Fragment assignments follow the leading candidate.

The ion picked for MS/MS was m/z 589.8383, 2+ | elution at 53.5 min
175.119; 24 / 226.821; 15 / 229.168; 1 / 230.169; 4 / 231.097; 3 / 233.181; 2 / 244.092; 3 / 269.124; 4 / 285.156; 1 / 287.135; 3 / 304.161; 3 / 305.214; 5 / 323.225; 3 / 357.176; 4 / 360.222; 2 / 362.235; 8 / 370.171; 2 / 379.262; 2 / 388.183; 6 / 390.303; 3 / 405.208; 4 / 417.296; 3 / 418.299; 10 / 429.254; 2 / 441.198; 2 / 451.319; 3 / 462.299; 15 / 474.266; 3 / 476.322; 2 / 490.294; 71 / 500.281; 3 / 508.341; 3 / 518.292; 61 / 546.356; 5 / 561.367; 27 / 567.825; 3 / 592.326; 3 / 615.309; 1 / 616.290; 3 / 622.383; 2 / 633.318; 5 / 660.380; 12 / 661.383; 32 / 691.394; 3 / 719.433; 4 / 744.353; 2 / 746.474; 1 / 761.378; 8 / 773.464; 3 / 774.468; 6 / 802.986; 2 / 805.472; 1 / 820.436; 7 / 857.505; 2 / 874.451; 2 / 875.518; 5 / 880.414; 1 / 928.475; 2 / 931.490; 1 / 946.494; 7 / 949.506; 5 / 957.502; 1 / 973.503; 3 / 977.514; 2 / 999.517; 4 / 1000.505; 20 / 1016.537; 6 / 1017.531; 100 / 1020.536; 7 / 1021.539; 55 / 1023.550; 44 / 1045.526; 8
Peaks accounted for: y4 = 518.292 | b3 = 661.383 | y1 = 175.119 | b1 = 418.299 | y6 = 761.378 | b4 = 774.468 | y3-NH3 = 388.183 | tag ion = 305.214 | b5 = 875.518 | y5 = 633.318 | b2 = 546.356 | y3 = 405.208 | QDL internal = 357.176 | a1 = 390.303 | y5-NH3 = 616.290 | y2-NH3 = 287.135 | y4-H2O = 500.281 | y2 = 304.161 | y6-NH3 = 744.353 | b5-H2O = 857.505 | y5-H2O = 615.309 | a4 = 746.474
Putative peptide: [+304.2071]-IQDLTER, 99%
Modified residues: a TMTpro tag on the N-terminus
Chemical formula: C44[13C]7H88N12[15N]2O17
Calculated mass: 1177.6627 Da
Precursor mass error: -0.6 ppm

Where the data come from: Enzyme: trypsin. Recorded on Orbitrap Fusion Lumos.